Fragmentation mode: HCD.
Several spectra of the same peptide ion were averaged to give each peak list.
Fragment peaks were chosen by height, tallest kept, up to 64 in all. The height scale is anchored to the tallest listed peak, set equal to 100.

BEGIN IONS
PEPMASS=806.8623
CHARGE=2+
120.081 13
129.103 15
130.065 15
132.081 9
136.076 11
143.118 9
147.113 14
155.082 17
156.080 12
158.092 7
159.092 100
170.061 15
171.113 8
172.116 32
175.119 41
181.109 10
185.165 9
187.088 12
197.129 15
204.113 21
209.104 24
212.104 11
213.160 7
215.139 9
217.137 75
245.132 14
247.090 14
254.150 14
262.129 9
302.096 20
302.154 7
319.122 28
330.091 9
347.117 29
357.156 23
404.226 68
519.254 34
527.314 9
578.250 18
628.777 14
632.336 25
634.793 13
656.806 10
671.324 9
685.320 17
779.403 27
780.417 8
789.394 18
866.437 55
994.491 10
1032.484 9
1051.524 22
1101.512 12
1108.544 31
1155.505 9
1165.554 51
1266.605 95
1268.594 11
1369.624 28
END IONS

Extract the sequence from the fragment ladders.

Precursor m/z = 806.8623, charge = 2+, neutral mass = 1611.710 Da.

y series, C-terminal end first, starting from the mass of water plus a proton (19.018):
y1 175.119: +156.101 = R
y(n) 404.226: +229.107 = perhaps Q + T (order unknown)
y(n) 519.254: +115.028 = D
y(n) 632.336: +113.082 = L/I
y(n) 779.403: +147.067 = F
y(n) 866.437: +87.034 = S
y(n) 994.491: +128.054 = Q
y(n) 1051.524: +57.033 = G
y(n) 1108.544: +57.020 = G
y(n) 1165.554: +57.010 = G
y(n) 1266.605: +101.051 = T
Step from the final y ion to the whole peptide (MH+): 346.11 = a gap of unknown composition

That gives {346.11}TGGGQSFLD{229.107}R; these steps do not settle the rest. Leu and Ile weigh the same, so both are written L.

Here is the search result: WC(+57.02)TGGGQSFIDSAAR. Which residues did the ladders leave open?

346.11 = WC(+57.02) (calculated 346.110)
229.107 = SAA (calculated 229.106)
Peptide mass: 1611.710 Da (calculated).

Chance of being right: 99%
Labelled peaks:
| m/z | ion |
|---|---|
| 120.081 | Imm-F |
| 158.092 | y1-NH3 |
| 159.092 | Imm-W |
| 175.119 | y1 |
| 319.122 | a2 |
| 347.117 | b2 |
| 404.226 | y4 |
| 519.254 | y5 |
| 632.336 | y6 |
| 779.403 | y7 |
| 780.417 | y7 isotope |
| 866.437 | y8 |
| 994.491 | y9 |
| 1051.524 | y10 |
| 1108.544 | y11 |
| 1165.554 | y12 |
| 1266.605 | y13 |